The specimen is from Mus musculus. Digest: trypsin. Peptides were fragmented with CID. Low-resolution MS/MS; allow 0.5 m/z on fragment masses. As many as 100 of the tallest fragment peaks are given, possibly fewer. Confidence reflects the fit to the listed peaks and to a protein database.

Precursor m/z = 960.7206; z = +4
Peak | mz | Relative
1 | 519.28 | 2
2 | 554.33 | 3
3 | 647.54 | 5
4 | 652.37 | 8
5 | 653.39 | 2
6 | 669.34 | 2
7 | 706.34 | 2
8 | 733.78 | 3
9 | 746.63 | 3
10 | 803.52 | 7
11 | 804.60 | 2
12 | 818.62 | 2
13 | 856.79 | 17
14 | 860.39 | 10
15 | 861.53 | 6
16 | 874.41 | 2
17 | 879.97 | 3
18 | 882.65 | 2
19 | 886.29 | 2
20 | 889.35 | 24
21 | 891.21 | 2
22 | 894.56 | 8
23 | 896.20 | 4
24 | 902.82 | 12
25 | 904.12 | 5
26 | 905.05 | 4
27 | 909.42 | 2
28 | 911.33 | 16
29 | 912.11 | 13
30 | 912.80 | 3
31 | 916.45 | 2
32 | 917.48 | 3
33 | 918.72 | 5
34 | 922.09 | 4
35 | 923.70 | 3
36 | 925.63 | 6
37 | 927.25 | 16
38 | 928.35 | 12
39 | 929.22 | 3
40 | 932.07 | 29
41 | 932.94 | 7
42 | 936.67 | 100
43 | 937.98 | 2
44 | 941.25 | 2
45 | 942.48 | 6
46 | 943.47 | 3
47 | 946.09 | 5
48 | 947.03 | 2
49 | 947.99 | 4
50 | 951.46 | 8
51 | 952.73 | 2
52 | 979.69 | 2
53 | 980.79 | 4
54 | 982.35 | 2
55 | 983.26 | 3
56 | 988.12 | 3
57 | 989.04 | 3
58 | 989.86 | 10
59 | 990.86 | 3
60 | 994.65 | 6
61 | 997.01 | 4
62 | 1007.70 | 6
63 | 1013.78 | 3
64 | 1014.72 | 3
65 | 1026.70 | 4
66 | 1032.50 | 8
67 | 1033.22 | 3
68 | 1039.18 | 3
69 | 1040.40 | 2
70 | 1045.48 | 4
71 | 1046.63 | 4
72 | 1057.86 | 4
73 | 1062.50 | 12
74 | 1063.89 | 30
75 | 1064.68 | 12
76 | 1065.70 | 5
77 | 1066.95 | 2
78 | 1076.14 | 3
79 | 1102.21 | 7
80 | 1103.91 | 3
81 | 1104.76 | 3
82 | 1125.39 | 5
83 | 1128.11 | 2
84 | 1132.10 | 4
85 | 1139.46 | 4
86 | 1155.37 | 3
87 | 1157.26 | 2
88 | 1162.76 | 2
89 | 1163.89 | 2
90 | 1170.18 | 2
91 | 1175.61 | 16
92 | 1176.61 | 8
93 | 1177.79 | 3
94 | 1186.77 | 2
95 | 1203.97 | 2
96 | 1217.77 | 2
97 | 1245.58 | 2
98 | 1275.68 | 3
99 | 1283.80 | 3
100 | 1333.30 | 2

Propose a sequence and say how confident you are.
{"KGS(ph)LADGPEENKEQAEVAGVKPNHVLTTGGVQADASR": "98%"}

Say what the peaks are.
precursor-H3PO4⁴⁺ = 936.67, y31³⁺ = 1063.89, b17²⁺ = 932.07, b25³⁺ = 889.35, b26³⁺ = 927.25, y12 = 1175.61, y11 = 1062.50, y20²⁺ = 989.86, y9 = 860.39, b30³⁺ = 1032.50, y12+i = 1176.61, b6 = 652.37, y8 = 803.52, y9+i = 861.53, b18-H3PO4²⁺ = 918.72, b6-H3PO4 = 554.33, y8+i = 804.60, b6+i = 653.39

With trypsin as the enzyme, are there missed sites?
2, C-terminal to K1 and K12.

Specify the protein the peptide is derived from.
Myosin light chain kinase 3 (Mylk3, Q3UIZ8), residues 153 to 189.

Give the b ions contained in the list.
b6, b17, b25, b26 and b30.

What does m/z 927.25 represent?
m/z 927.25 is due to b26³⁺, that is, the first 26 residues (KGSLADGPEENKEQAEVAGVKPNHVL), charge 3+.